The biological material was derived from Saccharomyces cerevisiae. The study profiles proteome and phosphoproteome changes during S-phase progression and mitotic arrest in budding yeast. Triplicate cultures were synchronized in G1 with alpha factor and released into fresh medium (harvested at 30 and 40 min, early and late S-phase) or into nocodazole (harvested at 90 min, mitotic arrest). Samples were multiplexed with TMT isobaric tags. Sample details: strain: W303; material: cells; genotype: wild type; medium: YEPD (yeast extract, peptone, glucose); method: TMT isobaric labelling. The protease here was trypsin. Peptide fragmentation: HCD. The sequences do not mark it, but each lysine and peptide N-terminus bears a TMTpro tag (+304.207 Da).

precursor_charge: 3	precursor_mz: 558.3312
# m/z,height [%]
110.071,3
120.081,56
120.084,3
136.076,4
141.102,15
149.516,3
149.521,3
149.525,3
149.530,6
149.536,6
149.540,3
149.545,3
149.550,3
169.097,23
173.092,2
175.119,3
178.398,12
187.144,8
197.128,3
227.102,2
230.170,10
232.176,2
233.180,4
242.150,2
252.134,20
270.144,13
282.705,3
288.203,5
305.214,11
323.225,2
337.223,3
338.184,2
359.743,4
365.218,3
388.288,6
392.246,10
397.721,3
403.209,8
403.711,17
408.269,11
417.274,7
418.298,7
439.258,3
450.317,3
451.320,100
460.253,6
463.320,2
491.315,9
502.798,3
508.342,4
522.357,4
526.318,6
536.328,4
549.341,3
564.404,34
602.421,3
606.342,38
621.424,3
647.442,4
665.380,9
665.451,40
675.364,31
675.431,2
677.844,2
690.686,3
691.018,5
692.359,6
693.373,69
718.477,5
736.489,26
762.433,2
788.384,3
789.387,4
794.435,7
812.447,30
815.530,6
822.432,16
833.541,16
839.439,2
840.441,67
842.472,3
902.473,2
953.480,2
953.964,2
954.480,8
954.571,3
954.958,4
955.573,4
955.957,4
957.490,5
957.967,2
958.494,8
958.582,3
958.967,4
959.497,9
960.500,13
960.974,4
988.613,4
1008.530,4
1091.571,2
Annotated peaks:
y1 +K	451.32
y2 +L	564.40
y2²⁺	282.71
y3 +T	665.45
y4 +A	736.49
y5 +P	833.54
y5²⁺	417.27
b1 +S	392.25
b2 +V	491.32
b3 +D	606.34
b4 +S	693.37
b5 +F	840.44
b7 +PA	1008.53
y3-H2O	647.44
y4-H2O	718.48
y4-H2O²⁺	359.74
y5-H2O	815.53
y5-H2O²⁺	408.27
b4-H2O	675.36
b5-H2O	822.43
b8-H2O	1091.57
a2	463.32
a4	665.38
a5	812.45
int(PA-CO)	141.10
int(PA)	169.10
int(AT)	173.09
int(PAT-H2O)	252.13
int(PAT)	270.14
immonium F	120.08
cleaved tag	305.21
Assignment: SVDSFPATLK - confident
Elemental formula: C64[13C]14H127N13[15N]4O22 | Calculated mass: 1671.9693 Da | Intensity explained: 69% | Cleavages seen: 9 of 9 | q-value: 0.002 | Organism: Saccharomyces cerevisiae